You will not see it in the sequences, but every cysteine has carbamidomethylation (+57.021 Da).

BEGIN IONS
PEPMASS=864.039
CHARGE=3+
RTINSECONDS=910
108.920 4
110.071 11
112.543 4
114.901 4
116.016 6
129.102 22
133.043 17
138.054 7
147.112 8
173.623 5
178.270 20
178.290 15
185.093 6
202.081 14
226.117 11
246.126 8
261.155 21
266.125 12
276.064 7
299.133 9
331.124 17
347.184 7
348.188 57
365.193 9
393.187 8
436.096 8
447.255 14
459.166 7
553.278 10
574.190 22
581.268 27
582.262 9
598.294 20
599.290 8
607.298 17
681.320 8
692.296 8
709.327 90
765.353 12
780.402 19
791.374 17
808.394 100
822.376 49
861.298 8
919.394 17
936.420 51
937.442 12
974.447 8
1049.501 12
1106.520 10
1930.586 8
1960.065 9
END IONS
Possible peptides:
  SNELHQVPSNCDCLNGGTCVSNK | 0.99
Share of listed intensity explained: 76%; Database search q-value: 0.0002; Protein: Urokinase-type plasminogen activator (PLAU, P00749); Location: 21-43; Organism: Homo sapiens; Precursor neutral mass: 2589.095 Da; Order taken from the database: S1-N2, L4-H5, P8-N10, C11-C13, G17-C19
Assignments: immonium H at 110.071 | y1-18 at 129.102 | immonium C(cam) at 133.043 | y1 at 147.112 | PS internal at 185.093 | b2 at 202.081 | y2 at 261.155 | HQ internal at 266.125 | CD internal at 276.064 | PSN internal at 299.133 | b3 at 331.124 | y3 at 348.188 | HQV internal at 365.193 | CDC internal at 436.096 | y4 at 447.255 | PSNC internal at 459.166 | PSNCD internal at 574.190 | b5 at 581.268 | b6-17 at 692.296 | b6 at 709.327 | y7 at 765.353 | a7 at 780.402 | b7-17 at 791.374 | b7 at 808.394 | y8 at 822.376 | y9-17 at 919.394 | y9 at 936.420 | y10 at 1049.501 | b10 at 1106.520

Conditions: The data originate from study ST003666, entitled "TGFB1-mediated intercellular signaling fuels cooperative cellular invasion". The sample was sourced from Homo sapiens. Digestion of the proteins employed trypsin. For these measurements the instrument was Thermo Orbitrap Fusion Lumos Tribrid and fragmentation was done by HCD.